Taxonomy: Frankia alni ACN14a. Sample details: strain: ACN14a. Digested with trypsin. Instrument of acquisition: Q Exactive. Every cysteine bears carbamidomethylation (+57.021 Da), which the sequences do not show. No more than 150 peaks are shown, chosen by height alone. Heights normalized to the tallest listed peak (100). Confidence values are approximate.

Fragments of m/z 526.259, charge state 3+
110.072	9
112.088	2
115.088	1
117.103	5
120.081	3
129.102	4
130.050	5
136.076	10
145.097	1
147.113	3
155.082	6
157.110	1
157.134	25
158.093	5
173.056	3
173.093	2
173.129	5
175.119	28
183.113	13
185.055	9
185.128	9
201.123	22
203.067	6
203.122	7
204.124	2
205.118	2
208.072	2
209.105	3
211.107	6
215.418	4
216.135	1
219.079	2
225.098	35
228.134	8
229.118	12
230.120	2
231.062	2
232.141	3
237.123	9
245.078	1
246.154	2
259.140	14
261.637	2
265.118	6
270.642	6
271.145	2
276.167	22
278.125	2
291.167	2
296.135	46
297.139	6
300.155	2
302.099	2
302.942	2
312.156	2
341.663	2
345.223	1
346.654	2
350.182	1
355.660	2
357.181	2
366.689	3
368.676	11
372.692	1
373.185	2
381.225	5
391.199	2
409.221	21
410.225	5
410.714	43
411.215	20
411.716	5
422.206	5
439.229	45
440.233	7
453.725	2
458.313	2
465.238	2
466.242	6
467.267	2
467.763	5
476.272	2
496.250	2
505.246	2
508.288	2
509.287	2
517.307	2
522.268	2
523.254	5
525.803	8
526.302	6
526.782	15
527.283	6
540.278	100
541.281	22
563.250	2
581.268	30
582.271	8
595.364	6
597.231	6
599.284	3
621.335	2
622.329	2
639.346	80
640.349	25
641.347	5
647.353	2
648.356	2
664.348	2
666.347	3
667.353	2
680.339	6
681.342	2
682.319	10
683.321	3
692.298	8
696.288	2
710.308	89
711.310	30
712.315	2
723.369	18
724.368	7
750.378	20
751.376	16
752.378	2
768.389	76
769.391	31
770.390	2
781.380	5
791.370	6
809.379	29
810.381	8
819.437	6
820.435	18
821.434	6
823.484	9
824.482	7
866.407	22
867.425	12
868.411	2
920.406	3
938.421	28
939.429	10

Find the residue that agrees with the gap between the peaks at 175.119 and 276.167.
With a residue mass of 101.048, threonine (T) matches the gap of 101.048.

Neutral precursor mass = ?
Result 1575.755 Da; calc: (m/z − 1.00728) × 3.

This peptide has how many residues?
Residues: 14.

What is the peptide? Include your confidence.
SHAIGDEVEVTYTR
Estimated confidence: confident
Other contenders: n/a

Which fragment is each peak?
110.072 -> H immonium, 112.088 -> R-NH3 immonium, 136.076 -> Y immonium, 157.110 -> y1-H2O, 157.134 -> internal AI-CO, 158.093 -> y1-NH3, 173.056 -> internal GD, 173.129 -> internal VT-CO, 175.119 -> y1, 183.113 -> internal VT-H2O, 185.128 -> internal AI, 201.123 -> internal VT, 209.105 -> internal HA, 211.107 -> internal EV-H2O, 225.098 -> b2, 229.118 -> internal EV, 230.120 -> internal EV M+1, 237.123 -> internal TY-CO, 245.078 -> internal DE, 259.140 -> y2-NH3, 261.637 -> y4-H2O²⁺, 265.118 -> internal TY, 270.642 -> y4²⁺, 271.145 -> y4²⁺ M+1, 276.167 -> y2, 278.125 -> b3-H2O, 296.135 -> b3, 297.139 -> b3 M+1, 302.099 -> internal GDE, 346.654 -> b7-H2O²⁺, 355.660 -> b7²⁺, 381.225 -> a4, 409.221 -> b4, 410.225 -> b4 M+1, 422.206 -> y3-NH3, 439.229 -> y3, 440.233 -> y3 M+1, 465.238 -> internal VTYT, 466.242 -> b5, 522.268 -> y4-H2O, 523.254 -> y4-NH3, 540.278 -> y4, 541.281 -> y4 M+1, 581.268 -> b6, 582.271 -> b6 M+1, 621.335 -> y5-H2O, 639.346 -> y5, 640.349 -> y5 M+1, 641.347 -> y5 M+2, 682.319 -> a7, 683.321 -> a7 M+1, 692.298 -> b7-H2O, 710.308 -> b7, 711.310 -> b7 M+1, 712.315 -> b7 M+2, 750.378 -> y6-H2O, 751.376 -> y6-H2O M+1, 752.378 -> y6-H2O M+2, 768.389 -> y6, 769.391 -> y6 M+1, 770.390 -> y6 M+2, 781.380 -> a8, 791.370 -> b8-H2O, 809.379 -> b8, 810.381 -> b8 M+1, 920.406 -> b9-H2O, 938.421 -> b9, 939.429 -> b9 M+1

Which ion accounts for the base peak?
The ion y4 gives the peak at m/z 540.278; it corresponds to the last 4 residues (TYTR), charge 1+.

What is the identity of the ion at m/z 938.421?
m/z 938.421: b9, the first 9 residues (SHAIGDEVE), charge 1+.

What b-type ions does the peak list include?
b2, b3, b4, b5, b6, b7, b8 and b9.

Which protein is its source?
Serine protease, heat shock protein (FRAAL0094, Q0RUG4), residues 341 to 354.